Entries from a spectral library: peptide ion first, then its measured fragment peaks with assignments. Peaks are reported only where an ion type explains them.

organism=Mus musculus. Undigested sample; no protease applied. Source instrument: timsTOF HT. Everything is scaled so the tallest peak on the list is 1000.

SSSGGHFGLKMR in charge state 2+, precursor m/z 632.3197
[513.203,355] <b6>
[536.289,319] <y10-H2O^2>
[545.281,681] <y10^2>
[547.345,277] <y4>
[604.361,1000] <y5>
[751.427,574] <y6>
[1002.538,291] <y9>
[1089.532,213] <b11>
P(correct): 0.99

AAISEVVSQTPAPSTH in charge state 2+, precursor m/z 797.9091
[343.202,152] <b4>
[441.209,541] <y4>
[472.246,181] <b5>
[543.313,130] <a6>
[571.311,392] <b6>
[609.301,1000] <y6>
[652.373,121] <b7-H2O>
[661.322,126] <y13-H2O^2>
[670.326,203] <y13^2>
[670.375,452] <b7>
[710.345,262] <y7>
[838.413,93] <y8>
[885.470,109] <b9>
[925.438,442] <y9>
[968.508,104] <b10-H2O>
[986.523,141] <b10>
[1024.509,262] <y10>
[1123.574,92] <y11>
P(correct): 0.99

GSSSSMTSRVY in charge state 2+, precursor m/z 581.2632
[413.198,89] <y7-H2O^2>
[432.187,179] <b9-H2O^2>
[500.229,95] <y9-H2O^2>
[524.286,613] <y4>
[625.335,991] <y5>
[756.371,859] <y6>
[843.401,1000] <y7>
[881.376,82] <b9>
[930.434,125] <y8>
[931.439,128] <y8 M+1>
P(correct): 0.99

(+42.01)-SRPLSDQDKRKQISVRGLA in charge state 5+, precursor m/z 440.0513
[286.150,816] <b2>
[383.210,333] <b3>
[413.252,209] <y8-H2O^2>
[419.276,292] <y11^3>
[496.289,646] <b4>
[500.299,424] <y13^3>
[515.333,209] <y5>
[538.641,354] <y14^3>
[567.654,1000] <y15^3>
[602.362,506] <y6>
[605.353,362] <y16^3>
[628.405,563] <y11^2>
[715.453,494] <y7>
[741.400,233] <b12^2>
[741.432,209] <y13-NH3^2>
P(correct): 0.99